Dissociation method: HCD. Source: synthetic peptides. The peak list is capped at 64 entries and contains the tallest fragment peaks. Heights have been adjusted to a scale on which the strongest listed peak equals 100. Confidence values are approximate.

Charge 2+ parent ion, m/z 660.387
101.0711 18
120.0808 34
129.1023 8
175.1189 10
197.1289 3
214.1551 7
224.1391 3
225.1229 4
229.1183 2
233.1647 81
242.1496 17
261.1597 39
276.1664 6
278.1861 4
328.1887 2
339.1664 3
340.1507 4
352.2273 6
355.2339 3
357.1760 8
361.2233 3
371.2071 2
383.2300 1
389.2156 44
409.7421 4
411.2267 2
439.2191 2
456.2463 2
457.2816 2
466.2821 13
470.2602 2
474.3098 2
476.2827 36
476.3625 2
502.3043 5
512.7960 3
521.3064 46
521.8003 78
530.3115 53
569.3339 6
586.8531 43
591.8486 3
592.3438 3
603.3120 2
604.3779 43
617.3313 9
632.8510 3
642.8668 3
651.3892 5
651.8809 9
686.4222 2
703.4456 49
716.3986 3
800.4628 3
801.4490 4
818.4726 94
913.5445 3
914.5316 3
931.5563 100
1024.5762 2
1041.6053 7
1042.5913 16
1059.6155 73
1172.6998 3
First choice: FLQLDVKSLTR
P(correct): 99%
Formula: C60H102N16O17
Monoisotopic mass: 1318.7609 Da
Share of listed intensity explained: 94%
Backbone bonds with an ion: 9 of 10
Measured neutral mass: 1318.759 Da
Order not fixed by the main ion series: S8-L9
Identified fragments: y8 (931.5563) | y7 (818.4726) | a2 (233.1647) | y9-17^2 (521.8003) | y9 (1059.6155) | y9^2 (530.3115) | y6 (703.4456) | y9-18^2 (521.3064) | b3 (389.2156) | y5 (604.3779) | y10^2 (586.8531) | b2 (261.1597) | y4 (476.2827) | imm(F) (120.0808) | imm(Q) (101.0711) | int(LQ) (242.1496) | y9-17 (1042.5913) | y8^2 (466.2821) | y1 (175.1189) | precursor-17^2 (651.8809) | b5 (617.3313) | int(QLD) (357.1760) | int(LQ-28) (214.1551) | y9-18 (1041.6053) | y6^2 (352.2273) | y2 (276.1664) | b4 (502.3043) | y7-17 (801.4490) | y7^2 (409.7421) | y10 (1172.6998) | y8-17 (914.5316) | y7-18 (800.4628) | y8-18 (913.5445) | b6 (716.3986) | a3 (361.2233) | int(LQL) (355.2339) | int(LQLD) (470.2602) | int(QLDV) (456.2463) | b3-18 (371.2071) | int(LDV) (328.1887) | y6-17 (686.4222) | y8-18^2 (457.2816) | int(LD) (229.1183) | a4 (474.3098)